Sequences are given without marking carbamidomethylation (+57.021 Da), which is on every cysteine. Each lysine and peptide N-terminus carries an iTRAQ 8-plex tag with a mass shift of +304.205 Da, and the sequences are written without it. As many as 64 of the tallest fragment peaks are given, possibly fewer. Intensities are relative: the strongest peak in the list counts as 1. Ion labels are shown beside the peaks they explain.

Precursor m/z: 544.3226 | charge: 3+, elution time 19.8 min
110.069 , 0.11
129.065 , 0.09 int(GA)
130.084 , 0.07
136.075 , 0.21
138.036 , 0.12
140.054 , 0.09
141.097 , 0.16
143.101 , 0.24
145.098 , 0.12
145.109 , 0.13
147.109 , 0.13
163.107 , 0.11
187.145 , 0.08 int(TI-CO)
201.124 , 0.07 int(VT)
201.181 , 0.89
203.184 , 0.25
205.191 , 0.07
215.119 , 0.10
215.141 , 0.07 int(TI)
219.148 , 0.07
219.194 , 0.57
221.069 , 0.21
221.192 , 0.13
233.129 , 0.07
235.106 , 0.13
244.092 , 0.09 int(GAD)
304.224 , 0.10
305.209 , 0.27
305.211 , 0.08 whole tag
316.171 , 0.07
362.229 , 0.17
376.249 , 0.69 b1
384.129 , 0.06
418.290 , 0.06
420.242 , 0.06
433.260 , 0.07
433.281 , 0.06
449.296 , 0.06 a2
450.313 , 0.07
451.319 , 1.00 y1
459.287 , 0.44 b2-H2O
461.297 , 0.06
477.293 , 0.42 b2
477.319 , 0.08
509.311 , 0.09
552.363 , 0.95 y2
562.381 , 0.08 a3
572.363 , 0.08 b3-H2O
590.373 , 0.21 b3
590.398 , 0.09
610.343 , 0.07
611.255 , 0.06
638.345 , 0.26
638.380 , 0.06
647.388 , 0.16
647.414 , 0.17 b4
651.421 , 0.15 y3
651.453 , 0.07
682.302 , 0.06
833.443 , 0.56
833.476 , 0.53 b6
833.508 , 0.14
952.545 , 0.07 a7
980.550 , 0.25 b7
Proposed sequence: ATIGADFVTK - very high
Monoisotopic mass: 1629.9551 Da
Precursor mass error: -5.6 ppm
Intensity explained: 45%
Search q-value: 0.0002
Observed mass: 1629.946 Da
Order taken from the database: A5-D6

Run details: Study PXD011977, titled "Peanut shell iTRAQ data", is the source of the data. Origin (species): Arachis hypogaea. Conditions of this sample: run type: fraction series; material: shell; extract: high-pH reversed-phase peptide fraction; itraq channels: mixed treatment conditions. Proteins were subjected to digestion with trypsin. MS used: TripleTOF 5600.